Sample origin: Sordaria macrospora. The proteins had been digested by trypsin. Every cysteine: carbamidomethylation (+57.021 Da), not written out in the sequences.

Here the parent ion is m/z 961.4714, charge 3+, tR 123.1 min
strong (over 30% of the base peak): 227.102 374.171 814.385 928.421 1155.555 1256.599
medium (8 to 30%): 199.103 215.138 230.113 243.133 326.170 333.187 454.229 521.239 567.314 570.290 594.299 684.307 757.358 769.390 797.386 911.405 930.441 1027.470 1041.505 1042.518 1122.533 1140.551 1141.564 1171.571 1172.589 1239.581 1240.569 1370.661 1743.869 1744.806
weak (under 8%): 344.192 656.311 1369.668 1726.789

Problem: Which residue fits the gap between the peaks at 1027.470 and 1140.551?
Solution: The interval measures 113.081 and matches leucine or isoleucine (L/I), residue mass 113.084.

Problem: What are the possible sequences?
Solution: ELTPEFFYLPEFLTNINGYNFGTR (very strong)

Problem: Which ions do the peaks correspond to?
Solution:
- 928.42: y8
- 1256.60: y11
- 227.10: int(PE)
- 374.17: int(PEF)
- 1155.56: y10
- 814.39: y7
- 797.39: int(PEFFYL)
- 215.14: a2
- 326.17: b3-H2O
- 243.13: b2
- 594.30: y5
- 911.41: y8-NH3
- 1042.52: y9 iso1
- 1041.51: y9
- 1122.53: b9-H2O
- 757.36: y6
- 1141.56: b9 iso1
- 521.24: int(PEFF)
- 333.19: y3
- 1027.47: b8
- 1239.58: y11-NH3
- 1140.55: b9
- 1370.66: y12 iso1
- 1369.67: y12